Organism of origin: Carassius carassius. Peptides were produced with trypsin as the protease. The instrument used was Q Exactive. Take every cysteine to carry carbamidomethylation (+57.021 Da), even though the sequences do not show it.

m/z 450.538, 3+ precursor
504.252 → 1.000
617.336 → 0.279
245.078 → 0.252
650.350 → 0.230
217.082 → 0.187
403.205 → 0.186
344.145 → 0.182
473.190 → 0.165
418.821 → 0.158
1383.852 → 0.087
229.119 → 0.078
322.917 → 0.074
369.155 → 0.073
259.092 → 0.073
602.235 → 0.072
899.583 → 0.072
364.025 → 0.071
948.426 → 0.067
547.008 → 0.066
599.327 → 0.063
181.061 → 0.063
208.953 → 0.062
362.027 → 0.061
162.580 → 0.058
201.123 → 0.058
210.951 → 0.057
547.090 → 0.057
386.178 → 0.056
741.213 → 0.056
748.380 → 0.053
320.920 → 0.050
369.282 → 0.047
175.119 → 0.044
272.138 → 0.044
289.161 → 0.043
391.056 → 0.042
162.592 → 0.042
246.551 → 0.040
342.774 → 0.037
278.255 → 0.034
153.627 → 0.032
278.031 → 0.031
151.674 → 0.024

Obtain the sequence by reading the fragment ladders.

With m/z 450.538 and charge 3+, the precursor has a neutral mass of 1348.592 Da.

y series | from C-terminus | start H2O + H+ (19.018):
y1 175.119: +156.101 = R
y2 289.161: +114.042 = N
y3 403.205: +114.044 = N
y4 504.252: +101.047 = T
y5 617.336: +113.084 = L/I
y6 748.380: +131.044 = M
MH+ minus the last y ion: 601.22 = a stretch of undetermined residues

b series, N-terminal residue first, counted from a proton (1.007):
b2 245.078: +244.071 = maybe D + E, or M(+15.99) + P; order not shown
b3 344.145: +99.067 = V
b4 473.190: +129.045 = E
b5 602.235: +129.045 = E

Reading, N- to C-terminus: <244.071>VEEMLTNNR (unresolved stretches are given as masses). L is written for L/I.

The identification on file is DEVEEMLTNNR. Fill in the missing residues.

- DE: calculated 244.070, observed 244.071
Calculated mass 1348.593 Da; observed 1348.592 Da.

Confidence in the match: high, 99%
Peak identities: 175.119 [y1 +R]; 289.161 [y2 +N]; 403.205 [y3 +N]; 504.252 [y4 +T]; 617.336 [y5 +L]; 748.380 [y6 +M]; 245.078 [b2 +DE]; 344.145 [b3 +V]; 473.190 [b4 +E]; 602.235 [b5 +E]; 272.138 [y2-NH3]; 386.178 [y3-NH3]; 599.327 [y5-H2O]; 217.082 [a2]; 201.123 [internal-EV-CO]; 229.119 [internal-EV]; 259.092 [internal-EE]